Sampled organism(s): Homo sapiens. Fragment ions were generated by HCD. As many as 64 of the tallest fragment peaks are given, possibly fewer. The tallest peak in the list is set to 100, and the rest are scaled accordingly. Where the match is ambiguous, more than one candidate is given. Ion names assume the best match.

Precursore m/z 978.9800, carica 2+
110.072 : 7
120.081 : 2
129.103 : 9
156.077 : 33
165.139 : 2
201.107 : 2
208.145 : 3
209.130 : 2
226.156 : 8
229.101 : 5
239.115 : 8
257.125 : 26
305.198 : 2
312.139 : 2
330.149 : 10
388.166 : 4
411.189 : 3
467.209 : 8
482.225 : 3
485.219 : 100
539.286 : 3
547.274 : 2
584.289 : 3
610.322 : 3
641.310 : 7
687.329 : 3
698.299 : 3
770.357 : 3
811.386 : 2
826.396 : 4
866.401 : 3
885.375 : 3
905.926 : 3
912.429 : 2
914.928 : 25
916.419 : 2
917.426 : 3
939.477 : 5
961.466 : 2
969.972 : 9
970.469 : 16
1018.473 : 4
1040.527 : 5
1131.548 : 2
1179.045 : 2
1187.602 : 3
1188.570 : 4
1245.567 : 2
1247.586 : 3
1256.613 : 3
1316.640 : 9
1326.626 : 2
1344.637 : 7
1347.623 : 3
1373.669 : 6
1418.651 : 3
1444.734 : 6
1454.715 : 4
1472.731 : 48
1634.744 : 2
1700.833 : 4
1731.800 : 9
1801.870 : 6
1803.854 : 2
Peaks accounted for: 110.072 [H immonium] | 120.081 [F immonium] | 156.077 [y1] | 201.107 [int(PM-CO)] | 208.145 [b2-H2O] | 209.130 [b2-NH3] | 226.156 [b2] | 229.101 [int(PM)] | 239.115 [y2-H2O] | 257.125 [y2] | 305.198 [b3-H2O] | 312.139 [int(PMT-H2O)] | 330.149 [int(PMT)] | 388.166 [y3] | 411.189 [int(PPSE)] | 467.209 [y4-H2O] | 482.225 [int(PPSEA)] | 485.219 [y4] | 539.286 [b5] | 584.289 [y5] | 610.322 [b6] | 641.310 [y6] | 687.329 [b13++] | 770.357 [y7] | 826.396 [b8] | 866.401 [y16++] | 905.926 [y17-H2O++] | 914.928 [y17++] | 917.426 [y8] | 939.477 [b9] | 969.972 [parent-H2O++] | 970.469 [parent-NH3++] | 1018.473 [y9] | 1040.527 [b10] | 1131.548 [y10] | 1187.602 [b11] | 1316.640 [b12] | 1347.623 [y12] | 1373.669 [b13] | 1418.651 [y13] | 1444.734 [a14] | 1454.715 [b14-H2O] | 1472.731 [b14] | 1634.744 [y15] | 1700.833 [b16] | 1731.800 [y16] | 1801.870 [b17]
Rank 1: KPPSEASELTFEGVPMTH
Match confidence: 0.99
Monoisotopic mass: 1955.9299 Da; Error: +8.0 ppm; Explained intensity: 89%; Protein's organism: Homo sapiens; Neutral mass: 1955.945 Da; Residues the ladder does not order: S4-E5, S7-E8